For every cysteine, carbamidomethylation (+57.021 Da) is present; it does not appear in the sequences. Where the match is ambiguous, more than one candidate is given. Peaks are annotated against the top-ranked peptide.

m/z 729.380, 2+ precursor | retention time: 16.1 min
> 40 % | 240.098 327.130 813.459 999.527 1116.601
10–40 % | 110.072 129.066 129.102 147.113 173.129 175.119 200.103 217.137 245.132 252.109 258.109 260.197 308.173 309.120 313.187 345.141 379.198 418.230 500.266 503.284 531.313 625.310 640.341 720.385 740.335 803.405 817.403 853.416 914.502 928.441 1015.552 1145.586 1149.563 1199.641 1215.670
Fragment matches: y1+ = 147.113, y4+ = 418.230, y5+ = 531.313, y8+ = 817.403, y11+ = 1145.586, b2+ = 200.103, b3+ = 313.187, y1-H2O+ = 129.102, y9-NH3+ = 928.441, precursor-H2O++ = 720.385
Best candidate: QAITVQGNDLPSSK
Certainty: probable, 90%
Modifications: none
Theoretical neutral mass: 1456.7522 Da
Explained intensity: 18%
Backbone bonds with an ion: 6 of 13
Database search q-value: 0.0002
Source protein: Histidine biosynthesis bifunctional protein HisB (hisB, Q9KSX1)
Order not shown by the fragments: Q1-A2, T4-Q6, G7-D9, P11-S13
Probable second peptide in the scan: EQSLPVYHQDLK (2+), giving b2+ = 258.109, y2+ = 260.197, b3+ = 345.141, y4+ = 503.284, y5+ = 640.341, y6+ = 803.405, y8+ = 999.527, y10+ = 1199.641

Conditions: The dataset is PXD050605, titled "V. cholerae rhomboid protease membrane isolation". Species sampled: Vibrio cholerae O1 biovar El Tor str. N16961. The proteins underwent trypsin digestion. Note that the instrument was Orbitrap Fusion Lumos.